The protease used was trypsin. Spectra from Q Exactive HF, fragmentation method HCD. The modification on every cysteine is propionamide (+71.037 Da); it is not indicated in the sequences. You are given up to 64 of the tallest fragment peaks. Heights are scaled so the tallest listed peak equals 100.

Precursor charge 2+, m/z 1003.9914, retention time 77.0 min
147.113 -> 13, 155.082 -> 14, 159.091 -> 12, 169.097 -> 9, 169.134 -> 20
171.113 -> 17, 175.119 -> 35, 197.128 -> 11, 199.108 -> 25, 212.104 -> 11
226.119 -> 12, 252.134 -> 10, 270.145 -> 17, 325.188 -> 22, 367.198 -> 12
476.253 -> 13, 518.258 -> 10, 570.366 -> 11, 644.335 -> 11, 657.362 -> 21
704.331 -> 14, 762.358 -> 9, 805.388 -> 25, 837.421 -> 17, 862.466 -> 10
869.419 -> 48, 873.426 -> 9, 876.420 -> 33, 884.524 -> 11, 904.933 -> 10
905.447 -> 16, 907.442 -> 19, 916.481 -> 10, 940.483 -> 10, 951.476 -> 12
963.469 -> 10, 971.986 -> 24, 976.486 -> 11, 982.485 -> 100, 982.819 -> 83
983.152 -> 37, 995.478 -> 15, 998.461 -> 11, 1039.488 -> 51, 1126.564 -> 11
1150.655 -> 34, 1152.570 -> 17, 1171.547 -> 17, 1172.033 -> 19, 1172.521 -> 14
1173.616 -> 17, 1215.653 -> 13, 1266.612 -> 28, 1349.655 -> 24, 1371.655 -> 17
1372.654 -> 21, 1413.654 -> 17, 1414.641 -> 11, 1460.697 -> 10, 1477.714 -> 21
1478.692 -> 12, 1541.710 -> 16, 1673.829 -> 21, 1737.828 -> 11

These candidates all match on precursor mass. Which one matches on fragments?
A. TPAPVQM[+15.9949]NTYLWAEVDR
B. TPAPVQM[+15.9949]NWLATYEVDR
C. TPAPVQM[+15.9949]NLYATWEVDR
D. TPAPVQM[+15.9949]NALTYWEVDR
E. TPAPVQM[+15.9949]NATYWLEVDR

Selected: C, TPAPVQM[+15.9949]NLYATWEVDR.

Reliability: 99%
Fragment annotation: 175.119: y(1)+ | 518.258: y(4)+ | 704.331: y(5)+ | 805.388: y(6)+ | 876.420: y(7)+ | 1039.488: y(8)+ | 1152.570: y(9)+ | 1266.612: y(10)+ | 1413.654: y(11)+ | 1541.710: y(12)+ | 1737.828: y(14)+ | 869.419: y(14)++ | 904.933: y(15)++ | 199.108: b(2)+ | 270.145: b(3)+ | 367.198: b(4)+ | 1349.655: y(11)-CH4SO+ | 1477.714: y(12)-CH4SO+ | 762.358: y(12)-H2O++ | 1673.829: y(14)-CH4SO+ | 837.421: y(14)-CH4SO++ | 252.134: b(3)-H2O+ | 171.113: a(2)+ | 971.986: p-CH4SO++ | 995.478: p-NH3++ | 325.188: internal-PVQ | 159.091: imm. W